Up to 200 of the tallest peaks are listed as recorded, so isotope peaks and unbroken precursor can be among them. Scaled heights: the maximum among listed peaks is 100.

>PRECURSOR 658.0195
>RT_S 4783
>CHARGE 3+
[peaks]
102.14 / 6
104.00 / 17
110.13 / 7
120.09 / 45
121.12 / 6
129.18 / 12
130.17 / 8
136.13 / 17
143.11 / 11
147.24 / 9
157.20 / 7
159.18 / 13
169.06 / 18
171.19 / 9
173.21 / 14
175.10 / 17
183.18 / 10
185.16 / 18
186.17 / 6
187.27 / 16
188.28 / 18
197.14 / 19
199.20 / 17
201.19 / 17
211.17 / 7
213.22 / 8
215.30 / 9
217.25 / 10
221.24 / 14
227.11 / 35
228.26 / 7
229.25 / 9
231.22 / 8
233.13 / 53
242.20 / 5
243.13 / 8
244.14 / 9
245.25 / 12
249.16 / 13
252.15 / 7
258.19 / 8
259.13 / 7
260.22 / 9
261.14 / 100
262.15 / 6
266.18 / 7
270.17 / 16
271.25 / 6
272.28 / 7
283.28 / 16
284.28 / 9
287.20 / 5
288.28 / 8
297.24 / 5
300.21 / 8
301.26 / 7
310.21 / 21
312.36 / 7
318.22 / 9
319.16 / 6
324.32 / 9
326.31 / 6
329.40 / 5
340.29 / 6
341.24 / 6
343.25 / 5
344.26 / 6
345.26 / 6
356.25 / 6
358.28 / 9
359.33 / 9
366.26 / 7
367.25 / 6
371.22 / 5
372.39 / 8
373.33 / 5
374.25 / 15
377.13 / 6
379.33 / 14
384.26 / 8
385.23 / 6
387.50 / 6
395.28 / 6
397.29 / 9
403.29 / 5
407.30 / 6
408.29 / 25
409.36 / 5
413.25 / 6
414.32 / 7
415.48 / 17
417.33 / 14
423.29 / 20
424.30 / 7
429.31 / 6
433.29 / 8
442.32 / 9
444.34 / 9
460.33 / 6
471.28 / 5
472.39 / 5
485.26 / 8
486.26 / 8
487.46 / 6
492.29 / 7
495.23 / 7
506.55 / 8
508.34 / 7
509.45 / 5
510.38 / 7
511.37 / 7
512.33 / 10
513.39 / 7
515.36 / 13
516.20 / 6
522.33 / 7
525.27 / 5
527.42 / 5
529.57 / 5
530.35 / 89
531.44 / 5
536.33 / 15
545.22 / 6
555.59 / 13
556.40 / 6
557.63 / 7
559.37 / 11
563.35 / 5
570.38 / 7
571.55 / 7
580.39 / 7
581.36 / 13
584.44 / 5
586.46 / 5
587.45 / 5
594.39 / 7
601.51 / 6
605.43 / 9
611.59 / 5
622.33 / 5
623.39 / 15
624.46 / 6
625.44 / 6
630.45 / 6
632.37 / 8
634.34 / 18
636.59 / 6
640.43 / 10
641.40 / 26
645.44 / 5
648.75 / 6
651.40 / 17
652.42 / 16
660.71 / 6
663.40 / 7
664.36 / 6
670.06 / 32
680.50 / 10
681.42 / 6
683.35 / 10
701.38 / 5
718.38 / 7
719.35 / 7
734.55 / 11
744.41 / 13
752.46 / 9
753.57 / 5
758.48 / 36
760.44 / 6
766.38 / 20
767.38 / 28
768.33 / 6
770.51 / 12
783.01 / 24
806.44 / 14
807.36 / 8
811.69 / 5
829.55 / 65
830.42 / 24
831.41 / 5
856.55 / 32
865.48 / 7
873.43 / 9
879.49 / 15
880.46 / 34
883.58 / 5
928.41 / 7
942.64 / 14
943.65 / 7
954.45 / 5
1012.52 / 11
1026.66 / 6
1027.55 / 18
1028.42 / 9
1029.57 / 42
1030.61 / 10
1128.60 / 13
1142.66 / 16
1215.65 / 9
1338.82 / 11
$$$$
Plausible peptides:
1. MEFPEPVISIAVEPK(cam)TK (moderate, 70%)
2. none of these (very low, 30%)
Fragment assignments: 147.24 y1, 433.29 y3, 530.35 y4, 758.48 y6, 829.55 y7, 942.64 y8, 1029.57 y9, 515.36 y9++, 1142.66 y10, 1338.82 y12, 670.06 y12++, 734.55 y13++, 783.01 y14++, 856.55 y15++, 261.14 b2, 408.29 b3, 634.34 b5, 770.51 b14++, 129.18 y1-H2O, 231.22 y2-NH3, 512.33 y4-H2O, 641.40 y5-H2O, 243.13 b2-H2O, 233.13 a2, 120.09 immonium F, 409.36 b3 13C, 531.44 y4 13C, 943.65 y8 13C

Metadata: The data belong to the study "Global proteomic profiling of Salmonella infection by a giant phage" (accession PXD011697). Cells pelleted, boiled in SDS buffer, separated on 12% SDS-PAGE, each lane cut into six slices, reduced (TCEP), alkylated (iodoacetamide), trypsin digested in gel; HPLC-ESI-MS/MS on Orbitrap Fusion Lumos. Sample conditions: organism: Salmonella enterica serovar Typhimurium; material: cells; medium: M9CA medium with glucose. The digestion used trypsin. Which instrument? Orbitrap Fusion Lumos. Fragment masses are of low resolution, good to about 0.5 m/z.